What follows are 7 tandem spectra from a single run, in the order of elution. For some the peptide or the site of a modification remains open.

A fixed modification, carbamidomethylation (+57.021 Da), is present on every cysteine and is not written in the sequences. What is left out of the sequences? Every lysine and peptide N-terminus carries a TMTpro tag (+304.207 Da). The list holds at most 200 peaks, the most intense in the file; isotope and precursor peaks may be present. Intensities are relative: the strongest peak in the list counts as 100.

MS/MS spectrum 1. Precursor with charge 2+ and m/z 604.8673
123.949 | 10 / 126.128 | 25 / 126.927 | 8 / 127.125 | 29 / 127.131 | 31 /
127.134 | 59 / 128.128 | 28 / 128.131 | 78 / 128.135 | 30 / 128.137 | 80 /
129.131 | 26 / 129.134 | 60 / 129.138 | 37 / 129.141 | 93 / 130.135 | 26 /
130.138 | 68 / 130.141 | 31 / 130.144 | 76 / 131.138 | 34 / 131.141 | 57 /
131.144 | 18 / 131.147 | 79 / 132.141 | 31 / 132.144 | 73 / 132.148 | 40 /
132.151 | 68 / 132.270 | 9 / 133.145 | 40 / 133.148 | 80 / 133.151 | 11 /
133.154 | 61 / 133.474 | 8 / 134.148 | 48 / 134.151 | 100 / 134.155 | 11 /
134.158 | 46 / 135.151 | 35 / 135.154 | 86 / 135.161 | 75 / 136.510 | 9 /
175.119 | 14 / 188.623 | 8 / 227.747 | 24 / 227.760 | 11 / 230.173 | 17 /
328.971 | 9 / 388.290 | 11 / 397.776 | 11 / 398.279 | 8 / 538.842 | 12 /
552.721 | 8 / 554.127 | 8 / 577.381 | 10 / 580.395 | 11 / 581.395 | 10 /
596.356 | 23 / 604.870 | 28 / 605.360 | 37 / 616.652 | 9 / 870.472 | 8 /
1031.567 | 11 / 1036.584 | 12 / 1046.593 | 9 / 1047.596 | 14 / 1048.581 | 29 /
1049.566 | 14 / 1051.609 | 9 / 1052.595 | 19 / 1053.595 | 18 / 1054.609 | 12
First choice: none found

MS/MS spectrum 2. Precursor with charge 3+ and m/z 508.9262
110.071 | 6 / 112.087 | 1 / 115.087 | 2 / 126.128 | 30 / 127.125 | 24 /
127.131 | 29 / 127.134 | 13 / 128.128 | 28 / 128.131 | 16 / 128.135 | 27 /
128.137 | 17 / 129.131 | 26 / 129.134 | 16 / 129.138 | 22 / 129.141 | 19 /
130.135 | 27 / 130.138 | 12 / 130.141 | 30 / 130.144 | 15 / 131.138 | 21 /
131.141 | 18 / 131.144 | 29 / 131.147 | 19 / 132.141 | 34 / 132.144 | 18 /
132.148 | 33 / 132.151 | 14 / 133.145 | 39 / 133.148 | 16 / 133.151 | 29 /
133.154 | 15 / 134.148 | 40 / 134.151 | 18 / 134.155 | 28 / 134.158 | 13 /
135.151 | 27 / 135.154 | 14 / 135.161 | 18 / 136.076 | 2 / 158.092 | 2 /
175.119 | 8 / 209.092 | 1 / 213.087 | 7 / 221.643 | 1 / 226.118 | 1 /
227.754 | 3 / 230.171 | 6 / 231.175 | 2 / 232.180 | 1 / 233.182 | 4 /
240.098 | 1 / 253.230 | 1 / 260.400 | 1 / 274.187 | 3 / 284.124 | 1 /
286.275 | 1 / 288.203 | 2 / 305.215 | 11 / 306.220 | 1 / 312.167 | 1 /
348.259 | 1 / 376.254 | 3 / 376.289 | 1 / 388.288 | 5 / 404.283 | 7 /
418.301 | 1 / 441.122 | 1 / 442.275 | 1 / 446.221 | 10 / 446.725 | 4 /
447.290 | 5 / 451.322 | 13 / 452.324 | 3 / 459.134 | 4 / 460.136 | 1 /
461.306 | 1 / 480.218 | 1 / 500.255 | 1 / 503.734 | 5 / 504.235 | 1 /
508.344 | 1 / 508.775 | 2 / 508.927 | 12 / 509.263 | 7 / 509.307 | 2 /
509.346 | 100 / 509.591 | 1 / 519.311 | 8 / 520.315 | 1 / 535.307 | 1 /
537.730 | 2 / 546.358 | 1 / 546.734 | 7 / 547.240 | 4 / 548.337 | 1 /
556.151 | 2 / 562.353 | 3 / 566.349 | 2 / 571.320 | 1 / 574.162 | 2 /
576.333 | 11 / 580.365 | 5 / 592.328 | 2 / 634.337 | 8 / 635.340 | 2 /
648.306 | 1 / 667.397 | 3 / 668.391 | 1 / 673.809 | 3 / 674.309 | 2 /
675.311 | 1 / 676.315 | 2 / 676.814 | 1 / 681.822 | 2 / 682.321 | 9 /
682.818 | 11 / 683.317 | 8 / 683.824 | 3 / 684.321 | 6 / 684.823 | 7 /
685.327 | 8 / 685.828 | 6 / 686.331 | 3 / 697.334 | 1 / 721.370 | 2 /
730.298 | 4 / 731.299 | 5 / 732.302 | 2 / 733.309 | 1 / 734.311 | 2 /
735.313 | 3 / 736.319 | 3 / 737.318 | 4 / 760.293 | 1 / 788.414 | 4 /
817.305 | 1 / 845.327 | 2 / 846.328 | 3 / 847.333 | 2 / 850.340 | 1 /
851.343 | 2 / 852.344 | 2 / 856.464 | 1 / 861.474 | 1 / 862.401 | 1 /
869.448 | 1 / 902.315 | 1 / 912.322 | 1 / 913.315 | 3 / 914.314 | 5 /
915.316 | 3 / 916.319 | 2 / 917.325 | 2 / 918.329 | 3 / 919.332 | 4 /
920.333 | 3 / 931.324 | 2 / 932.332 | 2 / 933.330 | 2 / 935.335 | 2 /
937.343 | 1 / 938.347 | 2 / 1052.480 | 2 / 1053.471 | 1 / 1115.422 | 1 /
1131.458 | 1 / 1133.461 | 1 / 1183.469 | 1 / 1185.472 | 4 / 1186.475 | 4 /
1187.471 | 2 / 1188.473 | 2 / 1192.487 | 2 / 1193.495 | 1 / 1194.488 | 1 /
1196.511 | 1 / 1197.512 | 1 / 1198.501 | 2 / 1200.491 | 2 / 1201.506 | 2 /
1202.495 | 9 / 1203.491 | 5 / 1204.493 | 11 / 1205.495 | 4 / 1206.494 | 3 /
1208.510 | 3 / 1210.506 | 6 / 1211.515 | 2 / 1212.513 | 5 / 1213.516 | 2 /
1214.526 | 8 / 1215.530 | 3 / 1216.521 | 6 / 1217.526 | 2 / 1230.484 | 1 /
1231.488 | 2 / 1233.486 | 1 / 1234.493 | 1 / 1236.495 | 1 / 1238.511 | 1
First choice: no confident match

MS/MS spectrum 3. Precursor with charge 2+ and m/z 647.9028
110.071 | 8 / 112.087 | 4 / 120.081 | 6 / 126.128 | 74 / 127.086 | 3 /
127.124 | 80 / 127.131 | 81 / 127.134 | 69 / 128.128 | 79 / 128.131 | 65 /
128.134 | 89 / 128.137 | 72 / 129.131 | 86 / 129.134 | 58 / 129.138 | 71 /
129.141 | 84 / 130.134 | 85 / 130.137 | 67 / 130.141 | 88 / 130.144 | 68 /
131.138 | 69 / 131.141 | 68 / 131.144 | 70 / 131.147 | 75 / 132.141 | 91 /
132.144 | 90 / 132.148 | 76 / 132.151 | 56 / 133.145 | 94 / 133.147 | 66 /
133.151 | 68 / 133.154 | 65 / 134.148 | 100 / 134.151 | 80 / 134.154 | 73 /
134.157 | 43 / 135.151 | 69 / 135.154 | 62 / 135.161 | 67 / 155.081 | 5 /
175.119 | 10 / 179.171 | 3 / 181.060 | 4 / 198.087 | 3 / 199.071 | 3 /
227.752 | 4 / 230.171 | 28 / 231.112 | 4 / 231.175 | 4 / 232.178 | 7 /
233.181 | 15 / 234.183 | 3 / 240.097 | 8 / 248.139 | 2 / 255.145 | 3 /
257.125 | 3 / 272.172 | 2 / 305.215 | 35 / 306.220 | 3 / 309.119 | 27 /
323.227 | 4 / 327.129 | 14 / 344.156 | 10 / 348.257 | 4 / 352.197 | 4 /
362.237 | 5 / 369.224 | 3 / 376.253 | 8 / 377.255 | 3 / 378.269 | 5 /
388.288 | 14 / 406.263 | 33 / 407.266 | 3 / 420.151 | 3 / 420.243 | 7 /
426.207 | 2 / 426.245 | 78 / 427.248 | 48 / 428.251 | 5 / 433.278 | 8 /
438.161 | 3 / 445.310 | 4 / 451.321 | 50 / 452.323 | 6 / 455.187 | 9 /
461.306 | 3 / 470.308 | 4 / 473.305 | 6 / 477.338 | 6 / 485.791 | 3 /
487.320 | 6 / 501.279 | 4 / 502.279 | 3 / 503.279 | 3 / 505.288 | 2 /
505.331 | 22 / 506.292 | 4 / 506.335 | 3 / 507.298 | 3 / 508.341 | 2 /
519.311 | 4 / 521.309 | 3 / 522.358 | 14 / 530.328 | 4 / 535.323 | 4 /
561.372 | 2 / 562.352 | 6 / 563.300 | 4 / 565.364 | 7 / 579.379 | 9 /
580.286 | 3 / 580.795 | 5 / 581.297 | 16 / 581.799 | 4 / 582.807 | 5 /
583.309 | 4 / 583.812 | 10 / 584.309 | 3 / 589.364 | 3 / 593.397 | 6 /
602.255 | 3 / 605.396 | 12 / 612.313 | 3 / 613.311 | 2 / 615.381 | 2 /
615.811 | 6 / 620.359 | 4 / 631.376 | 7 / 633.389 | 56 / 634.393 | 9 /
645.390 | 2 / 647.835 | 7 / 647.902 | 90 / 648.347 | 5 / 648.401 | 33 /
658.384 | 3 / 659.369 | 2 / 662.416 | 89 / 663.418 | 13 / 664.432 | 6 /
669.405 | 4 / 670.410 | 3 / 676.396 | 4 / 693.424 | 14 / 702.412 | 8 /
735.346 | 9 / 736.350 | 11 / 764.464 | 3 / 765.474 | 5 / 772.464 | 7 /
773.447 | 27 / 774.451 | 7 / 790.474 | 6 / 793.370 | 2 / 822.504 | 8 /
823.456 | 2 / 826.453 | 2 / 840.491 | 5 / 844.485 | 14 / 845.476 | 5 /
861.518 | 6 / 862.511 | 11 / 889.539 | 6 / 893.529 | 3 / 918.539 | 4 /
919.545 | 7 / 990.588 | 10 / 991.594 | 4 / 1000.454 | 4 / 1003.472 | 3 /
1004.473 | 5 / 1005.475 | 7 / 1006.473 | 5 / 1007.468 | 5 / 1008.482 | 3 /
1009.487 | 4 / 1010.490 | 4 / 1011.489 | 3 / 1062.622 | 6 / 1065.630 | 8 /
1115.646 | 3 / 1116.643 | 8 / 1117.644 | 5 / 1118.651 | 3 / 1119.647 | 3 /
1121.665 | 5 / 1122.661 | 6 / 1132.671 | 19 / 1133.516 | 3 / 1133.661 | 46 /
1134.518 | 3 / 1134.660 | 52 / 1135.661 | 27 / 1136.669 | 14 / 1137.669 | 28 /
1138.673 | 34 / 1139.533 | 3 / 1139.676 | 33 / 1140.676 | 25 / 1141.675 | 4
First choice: PAGTAAAK [good, 90%]
Fragment assignments:
126.128 tag reporter
127.124 tag reporter
127.131 tag reporter
127.134 tag reporter
128.128 tag reporter
128.131 tag reporter
128.134 tag reporter
128.137 tag reporter
129.131 tag reporter
129.134 tag reporter
129.138 tag reporter
129.141 tag reporter
130.134 tag reporter
130.137 tag reporter
130.141 tag reporter
130.144 tag reporter
131.138 tag reporter
131.141 tag reporter
131.144 tag reporter
131.147 tag reporter
132.141 tag reporter
132.144 tag reporter
132.148 tag reporter
132.151 tag reporter
133.145 tag reporter
133.147 tag reporter
133.151 tag reporter
133.154 tag reporter
134.148 tag reporter
134.151 tag reporter
134.154 tag reporter
134.157 tag reporter
135.151 tag reporter
135.154 tag reporter
135.161 tag reporter
305.215 whole tag
306.220 whole tag M+1
445.310 a2
451.321 y1
452.323 y1 M+1
473.305 b2
505.331 y2-17
506.335 y2-17 M+1
522.358 y2
530.328 b3
593.397 y3
631.376 b4
647.902 precursor^2+
648.401 precursor^2+ M+1
664.432 y4
702.412 b5
765.474 y5
773.447 b6
774.451 b6 M+1
822.504 y6
844.485 b7
893.529 y7

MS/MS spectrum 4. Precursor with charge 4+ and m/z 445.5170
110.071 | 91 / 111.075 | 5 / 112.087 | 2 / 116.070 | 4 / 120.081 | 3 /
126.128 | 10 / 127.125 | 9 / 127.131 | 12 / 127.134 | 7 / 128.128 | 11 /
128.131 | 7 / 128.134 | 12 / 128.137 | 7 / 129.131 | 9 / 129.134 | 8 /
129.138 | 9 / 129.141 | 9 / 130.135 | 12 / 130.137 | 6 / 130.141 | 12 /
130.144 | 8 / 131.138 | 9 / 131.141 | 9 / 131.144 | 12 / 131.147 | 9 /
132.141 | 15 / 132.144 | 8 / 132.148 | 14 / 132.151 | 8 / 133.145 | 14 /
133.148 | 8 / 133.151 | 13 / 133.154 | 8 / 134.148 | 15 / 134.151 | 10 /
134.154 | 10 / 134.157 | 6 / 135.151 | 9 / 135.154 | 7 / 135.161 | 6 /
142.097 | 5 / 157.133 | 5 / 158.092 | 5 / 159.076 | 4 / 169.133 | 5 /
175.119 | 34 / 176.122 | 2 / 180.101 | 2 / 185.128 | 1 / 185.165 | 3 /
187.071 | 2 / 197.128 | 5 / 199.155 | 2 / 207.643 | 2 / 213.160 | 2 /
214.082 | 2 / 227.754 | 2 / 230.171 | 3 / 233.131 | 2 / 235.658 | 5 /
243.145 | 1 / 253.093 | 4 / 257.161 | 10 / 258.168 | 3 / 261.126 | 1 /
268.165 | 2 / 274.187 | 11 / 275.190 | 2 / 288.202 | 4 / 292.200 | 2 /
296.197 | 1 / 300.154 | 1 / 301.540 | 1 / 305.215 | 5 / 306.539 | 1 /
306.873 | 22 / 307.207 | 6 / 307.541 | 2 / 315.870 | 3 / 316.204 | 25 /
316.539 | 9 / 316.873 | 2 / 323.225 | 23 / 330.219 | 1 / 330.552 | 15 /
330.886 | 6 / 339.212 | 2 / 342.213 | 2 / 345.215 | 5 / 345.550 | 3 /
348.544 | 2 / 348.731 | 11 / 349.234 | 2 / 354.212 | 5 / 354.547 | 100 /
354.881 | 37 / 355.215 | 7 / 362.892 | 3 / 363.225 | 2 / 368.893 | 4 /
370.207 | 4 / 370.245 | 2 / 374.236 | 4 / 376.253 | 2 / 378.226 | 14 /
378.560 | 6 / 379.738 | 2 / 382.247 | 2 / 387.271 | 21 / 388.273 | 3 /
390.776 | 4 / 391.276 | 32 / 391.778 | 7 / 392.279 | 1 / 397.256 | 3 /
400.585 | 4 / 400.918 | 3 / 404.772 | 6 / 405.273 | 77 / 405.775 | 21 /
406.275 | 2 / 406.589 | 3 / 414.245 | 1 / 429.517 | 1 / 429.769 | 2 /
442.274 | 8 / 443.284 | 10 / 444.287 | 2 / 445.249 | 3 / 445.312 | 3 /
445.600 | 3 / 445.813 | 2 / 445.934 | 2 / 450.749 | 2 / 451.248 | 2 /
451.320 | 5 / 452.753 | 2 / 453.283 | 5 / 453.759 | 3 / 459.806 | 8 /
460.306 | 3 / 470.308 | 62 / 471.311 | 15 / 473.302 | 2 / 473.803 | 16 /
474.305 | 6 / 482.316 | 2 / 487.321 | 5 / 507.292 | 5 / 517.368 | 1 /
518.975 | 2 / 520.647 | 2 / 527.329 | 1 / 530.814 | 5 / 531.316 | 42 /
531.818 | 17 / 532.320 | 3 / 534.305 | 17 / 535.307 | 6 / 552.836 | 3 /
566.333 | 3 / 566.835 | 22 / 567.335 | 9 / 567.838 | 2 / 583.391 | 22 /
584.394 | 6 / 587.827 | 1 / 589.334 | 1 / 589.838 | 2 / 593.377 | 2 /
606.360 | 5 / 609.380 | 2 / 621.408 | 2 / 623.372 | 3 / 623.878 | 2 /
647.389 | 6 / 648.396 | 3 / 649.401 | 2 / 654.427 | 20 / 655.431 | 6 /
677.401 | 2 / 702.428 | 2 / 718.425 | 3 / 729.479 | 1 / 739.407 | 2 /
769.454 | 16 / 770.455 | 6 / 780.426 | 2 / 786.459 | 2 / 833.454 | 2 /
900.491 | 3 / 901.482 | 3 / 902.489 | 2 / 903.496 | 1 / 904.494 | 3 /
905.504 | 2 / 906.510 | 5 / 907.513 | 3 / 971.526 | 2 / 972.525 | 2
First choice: no reliable match

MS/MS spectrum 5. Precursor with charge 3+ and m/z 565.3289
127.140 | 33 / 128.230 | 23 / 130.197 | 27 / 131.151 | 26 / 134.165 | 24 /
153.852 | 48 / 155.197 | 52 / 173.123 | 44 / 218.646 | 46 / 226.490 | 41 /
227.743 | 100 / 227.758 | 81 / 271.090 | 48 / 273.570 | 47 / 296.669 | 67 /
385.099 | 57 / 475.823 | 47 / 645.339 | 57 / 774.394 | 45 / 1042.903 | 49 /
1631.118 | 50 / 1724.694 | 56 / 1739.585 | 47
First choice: none found

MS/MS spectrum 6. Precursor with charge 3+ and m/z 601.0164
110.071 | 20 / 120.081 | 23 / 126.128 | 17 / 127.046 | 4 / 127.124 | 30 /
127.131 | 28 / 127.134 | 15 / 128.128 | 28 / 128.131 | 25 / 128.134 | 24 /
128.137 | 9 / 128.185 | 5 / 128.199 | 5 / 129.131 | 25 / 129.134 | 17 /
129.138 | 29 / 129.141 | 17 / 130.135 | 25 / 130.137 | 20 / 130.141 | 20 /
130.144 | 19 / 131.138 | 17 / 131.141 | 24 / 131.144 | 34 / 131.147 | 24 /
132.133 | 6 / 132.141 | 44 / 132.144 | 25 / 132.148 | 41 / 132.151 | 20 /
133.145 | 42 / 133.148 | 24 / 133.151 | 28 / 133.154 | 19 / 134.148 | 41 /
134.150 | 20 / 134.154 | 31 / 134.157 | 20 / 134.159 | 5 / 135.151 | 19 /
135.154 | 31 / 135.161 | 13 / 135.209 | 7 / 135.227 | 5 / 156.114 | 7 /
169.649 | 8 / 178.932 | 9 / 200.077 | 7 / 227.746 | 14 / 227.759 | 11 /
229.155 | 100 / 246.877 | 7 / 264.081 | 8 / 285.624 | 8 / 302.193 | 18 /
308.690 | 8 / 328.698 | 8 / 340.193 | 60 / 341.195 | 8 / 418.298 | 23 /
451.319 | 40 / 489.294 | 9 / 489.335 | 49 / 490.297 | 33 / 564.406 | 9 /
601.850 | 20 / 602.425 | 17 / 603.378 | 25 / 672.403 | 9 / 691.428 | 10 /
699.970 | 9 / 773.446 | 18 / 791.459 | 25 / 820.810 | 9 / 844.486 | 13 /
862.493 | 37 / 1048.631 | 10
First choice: no peptide assigned

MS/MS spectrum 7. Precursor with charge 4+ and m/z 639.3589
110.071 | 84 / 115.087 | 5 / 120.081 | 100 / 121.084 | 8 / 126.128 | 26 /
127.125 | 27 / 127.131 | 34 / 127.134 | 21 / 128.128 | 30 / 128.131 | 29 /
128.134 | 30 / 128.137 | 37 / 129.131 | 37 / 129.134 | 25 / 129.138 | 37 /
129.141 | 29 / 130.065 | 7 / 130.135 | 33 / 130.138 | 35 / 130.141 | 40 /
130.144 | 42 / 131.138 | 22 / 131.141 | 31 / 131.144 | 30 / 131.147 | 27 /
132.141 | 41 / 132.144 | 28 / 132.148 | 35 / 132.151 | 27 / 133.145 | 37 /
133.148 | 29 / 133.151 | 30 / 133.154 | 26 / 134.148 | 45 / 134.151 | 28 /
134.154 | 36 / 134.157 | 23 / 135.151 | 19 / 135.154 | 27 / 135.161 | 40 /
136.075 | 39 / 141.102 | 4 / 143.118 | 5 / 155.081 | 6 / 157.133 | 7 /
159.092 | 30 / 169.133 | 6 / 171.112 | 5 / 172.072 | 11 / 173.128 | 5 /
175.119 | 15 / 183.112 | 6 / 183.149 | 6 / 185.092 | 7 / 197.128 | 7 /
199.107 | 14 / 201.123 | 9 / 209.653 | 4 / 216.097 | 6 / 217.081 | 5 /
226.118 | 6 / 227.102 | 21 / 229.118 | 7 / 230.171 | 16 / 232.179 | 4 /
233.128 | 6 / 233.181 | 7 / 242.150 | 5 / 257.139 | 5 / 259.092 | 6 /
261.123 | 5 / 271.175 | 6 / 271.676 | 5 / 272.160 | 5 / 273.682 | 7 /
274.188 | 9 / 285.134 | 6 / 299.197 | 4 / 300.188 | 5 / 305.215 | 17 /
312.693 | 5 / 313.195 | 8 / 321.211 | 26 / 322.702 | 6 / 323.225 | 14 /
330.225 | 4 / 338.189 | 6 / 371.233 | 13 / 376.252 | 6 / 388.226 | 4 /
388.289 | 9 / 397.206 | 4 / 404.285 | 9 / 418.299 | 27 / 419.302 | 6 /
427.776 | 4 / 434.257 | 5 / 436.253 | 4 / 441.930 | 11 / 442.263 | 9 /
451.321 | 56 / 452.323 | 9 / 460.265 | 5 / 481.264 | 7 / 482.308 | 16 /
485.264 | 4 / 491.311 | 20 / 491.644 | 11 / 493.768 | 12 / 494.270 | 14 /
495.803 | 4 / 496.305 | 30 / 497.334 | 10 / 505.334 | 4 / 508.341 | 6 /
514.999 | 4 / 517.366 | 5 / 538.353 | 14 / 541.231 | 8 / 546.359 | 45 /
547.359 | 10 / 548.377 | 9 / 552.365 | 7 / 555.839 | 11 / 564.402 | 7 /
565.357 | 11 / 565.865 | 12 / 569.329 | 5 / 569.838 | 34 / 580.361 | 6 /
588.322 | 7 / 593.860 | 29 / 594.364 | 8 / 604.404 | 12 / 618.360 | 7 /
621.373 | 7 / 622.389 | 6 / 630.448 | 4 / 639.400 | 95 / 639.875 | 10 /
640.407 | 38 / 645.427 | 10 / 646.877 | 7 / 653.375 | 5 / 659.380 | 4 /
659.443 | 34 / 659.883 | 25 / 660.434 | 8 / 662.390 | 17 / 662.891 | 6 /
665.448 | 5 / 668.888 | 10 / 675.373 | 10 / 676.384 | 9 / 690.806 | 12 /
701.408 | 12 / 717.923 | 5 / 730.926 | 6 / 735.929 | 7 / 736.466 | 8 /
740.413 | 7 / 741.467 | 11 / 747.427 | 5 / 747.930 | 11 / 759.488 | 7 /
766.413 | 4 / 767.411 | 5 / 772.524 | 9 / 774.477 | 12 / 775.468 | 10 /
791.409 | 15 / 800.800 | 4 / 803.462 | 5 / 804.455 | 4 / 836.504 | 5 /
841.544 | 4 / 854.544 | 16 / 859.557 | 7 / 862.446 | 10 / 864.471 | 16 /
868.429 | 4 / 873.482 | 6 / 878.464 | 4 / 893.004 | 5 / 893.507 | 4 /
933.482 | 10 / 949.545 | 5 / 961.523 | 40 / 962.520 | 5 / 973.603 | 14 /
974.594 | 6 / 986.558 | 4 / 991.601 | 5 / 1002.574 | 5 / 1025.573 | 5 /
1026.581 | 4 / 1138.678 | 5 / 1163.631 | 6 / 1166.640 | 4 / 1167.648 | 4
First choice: unidentified

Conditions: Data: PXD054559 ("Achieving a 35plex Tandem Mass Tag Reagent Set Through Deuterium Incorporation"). The sample material stems from Homo sapiens. The protease used was trypsin. Method used for fragmentation: HCD.